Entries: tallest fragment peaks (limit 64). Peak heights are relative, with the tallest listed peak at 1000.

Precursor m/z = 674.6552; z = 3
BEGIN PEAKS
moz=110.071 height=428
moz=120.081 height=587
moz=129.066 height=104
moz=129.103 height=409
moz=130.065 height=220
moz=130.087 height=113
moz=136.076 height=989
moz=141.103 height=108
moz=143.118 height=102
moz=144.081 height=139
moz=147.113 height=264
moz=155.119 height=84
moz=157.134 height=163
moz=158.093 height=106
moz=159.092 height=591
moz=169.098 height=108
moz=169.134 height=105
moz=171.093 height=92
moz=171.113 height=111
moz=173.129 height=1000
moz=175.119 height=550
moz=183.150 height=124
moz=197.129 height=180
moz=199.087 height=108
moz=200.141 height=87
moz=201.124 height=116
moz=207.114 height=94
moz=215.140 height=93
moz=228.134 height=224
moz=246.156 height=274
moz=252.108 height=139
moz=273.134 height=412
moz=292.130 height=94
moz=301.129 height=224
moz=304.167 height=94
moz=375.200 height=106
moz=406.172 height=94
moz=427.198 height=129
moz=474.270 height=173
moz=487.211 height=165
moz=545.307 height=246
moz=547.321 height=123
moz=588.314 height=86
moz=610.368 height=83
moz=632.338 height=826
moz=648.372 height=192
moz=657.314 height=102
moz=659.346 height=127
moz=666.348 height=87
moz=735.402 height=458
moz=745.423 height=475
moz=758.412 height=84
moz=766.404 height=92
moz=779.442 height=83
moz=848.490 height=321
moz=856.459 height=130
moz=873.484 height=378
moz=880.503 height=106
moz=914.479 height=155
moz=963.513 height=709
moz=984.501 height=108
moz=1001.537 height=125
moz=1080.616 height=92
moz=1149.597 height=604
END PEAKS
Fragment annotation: [(136.076, "Imm-Y"), (632.338, "y6"), (159.092, "Imm-W"), (175.119, "y1"), (745.423, "y7"), (273.134, "a2"), (873.484, "y8"), (246.156, "y2"), (545.307, "y5"), (301.129, "b2"), (474.270, "y4"), (487.211, "b3"), (856.459, "y8-NH3"), (1001.537, "y9"), (984.501, "y9-NH3"), (375.200, "y3"), (158.093, "y1-NH3"), (406.172, "int NYQ"), (666.348, "y12-H2O 2+")]
Top hit: NWWEGANYQQLSAVEAR (99%)
Elemental formula: C90H128N26O28
Calculated monoisotopic mass: 2020.9391 Da
Error: +2.3 ppm
Bond coverage: 11 of 16
Order not shown by the fragments: N1-W2, E4-Y8

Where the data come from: The proteins had been digested by trypsin. Acquired with HCD fragmentation.